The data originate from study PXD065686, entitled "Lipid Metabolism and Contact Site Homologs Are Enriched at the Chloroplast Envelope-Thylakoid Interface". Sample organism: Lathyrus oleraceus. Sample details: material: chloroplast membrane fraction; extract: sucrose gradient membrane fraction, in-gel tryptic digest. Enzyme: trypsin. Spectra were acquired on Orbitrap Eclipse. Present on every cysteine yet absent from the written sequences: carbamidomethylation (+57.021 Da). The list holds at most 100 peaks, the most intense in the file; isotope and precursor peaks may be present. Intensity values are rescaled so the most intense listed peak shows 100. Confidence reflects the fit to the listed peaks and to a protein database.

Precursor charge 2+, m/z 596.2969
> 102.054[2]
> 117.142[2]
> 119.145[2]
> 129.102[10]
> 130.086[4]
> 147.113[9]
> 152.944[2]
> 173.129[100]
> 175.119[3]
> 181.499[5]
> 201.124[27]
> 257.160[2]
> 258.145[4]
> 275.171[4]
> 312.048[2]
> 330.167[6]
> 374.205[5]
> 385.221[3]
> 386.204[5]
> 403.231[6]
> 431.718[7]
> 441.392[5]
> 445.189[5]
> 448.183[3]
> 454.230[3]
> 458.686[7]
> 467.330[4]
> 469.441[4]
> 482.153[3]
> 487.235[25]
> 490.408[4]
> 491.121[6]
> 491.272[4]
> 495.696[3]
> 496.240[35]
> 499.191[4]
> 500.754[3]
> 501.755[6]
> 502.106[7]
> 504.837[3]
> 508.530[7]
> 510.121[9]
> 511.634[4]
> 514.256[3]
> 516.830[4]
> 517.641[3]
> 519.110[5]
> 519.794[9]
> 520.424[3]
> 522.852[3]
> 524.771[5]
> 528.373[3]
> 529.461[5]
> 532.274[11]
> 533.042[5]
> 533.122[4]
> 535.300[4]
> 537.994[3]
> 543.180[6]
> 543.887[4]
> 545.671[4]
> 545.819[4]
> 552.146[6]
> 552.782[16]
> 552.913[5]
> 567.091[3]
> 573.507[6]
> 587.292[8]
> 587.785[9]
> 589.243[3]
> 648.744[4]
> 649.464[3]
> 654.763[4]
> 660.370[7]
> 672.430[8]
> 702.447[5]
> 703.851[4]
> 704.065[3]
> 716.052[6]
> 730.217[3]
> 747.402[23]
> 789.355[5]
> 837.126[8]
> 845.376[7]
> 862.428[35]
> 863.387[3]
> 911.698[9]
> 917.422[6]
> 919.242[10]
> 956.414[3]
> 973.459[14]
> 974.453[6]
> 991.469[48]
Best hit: SLEDSKEQQK
Assignment confidence: almost certain, 99%
Modifications: none; Precursor mass error: +1.1 ppm; Explained intensity: 59%; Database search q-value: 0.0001; Source protein: Inactive ATP-dependent zinc metalloprotease FTSHI 5 (KIW84_063900, A0A9D4WB26); Position in protein: 355-364; Observed mass: 1190.579 Da
Peak labels: imm(E) (102.054), y1-H2O (129.102), y1-NH3 (130.086), y1 (147.113), a2 (173.129), b2 (201.124), y2-H2O (257.160), y2-NH3 (258.145), y2 (275.171), b3 (330.167), y6++ (374.205), y3-H2O (385.221), y3-NH3 (386.204), y3 (403.231), y7++ (431.718), b4 (445.189), y8-H2O++ (487.235), y8++ (496.240), y4 (532.274), y9++ (552.782), precursor-H2O++ (587.292), precursor-NH3++ (587.785), y5 (660.370), y6 (747.402), y7 (862.428), b8 (917.422), y8-H2O (973.459), y8 (991.469)